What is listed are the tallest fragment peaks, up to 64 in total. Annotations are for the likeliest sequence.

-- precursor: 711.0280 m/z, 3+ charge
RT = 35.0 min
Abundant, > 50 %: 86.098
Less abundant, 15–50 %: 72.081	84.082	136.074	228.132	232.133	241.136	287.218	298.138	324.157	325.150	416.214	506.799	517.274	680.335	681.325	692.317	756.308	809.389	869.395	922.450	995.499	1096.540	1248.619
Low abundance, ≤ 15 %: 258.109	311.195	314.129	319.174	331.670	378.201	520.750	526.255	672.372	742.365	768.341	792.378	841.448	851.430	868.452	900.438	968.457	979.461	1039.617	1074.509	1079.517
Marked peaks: y2+ = 232.133, y3+ = 319.174, y4+ = 416.214, y5+ = 517.274, y6+ = 680.335, y7+ = 809.389, y8+ = 922.450, b7+ = 756.308, b8+ = 869.395, b9+ = 968.457, b11+ = 1096.540, y6-H2O++ = 331.670, y7-NH3+ = 792.378, y10-H2O+ = 1074.509, b8-H2O+ = 851.430, internal VAG = 228.132, internal PEA = 298.138, imm(V) = 72.081, imm(L/I) = 86.098, imm(Y) = 136.074
Hits:
#1 TPPEAMELVAGLLEYTPSGR [0.99]
Calculated mass: 2130.0667 Da | Precursor mass error: -2.1 ppm | Share of listed intensity explained: 59% | Bonds covered: 11 of 19 | Source protein: Glycogen synthase kinase-3 beta isoform X2 (LOC408976, A0A7M7MNZ7) | Protein's organism: Apis mellifera | Measured neutral mass: 2130.062 Da

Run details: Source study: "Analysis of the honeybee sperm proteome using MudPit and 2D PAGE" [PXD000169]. The sample is from Apis mellifera. Experimental condition: material: sperm; time: adult male, 2-3 weeks after emergence; method: MudPIT, strong cation exchange then C18, Agilent QTOF. Proteins were digested with trypsin.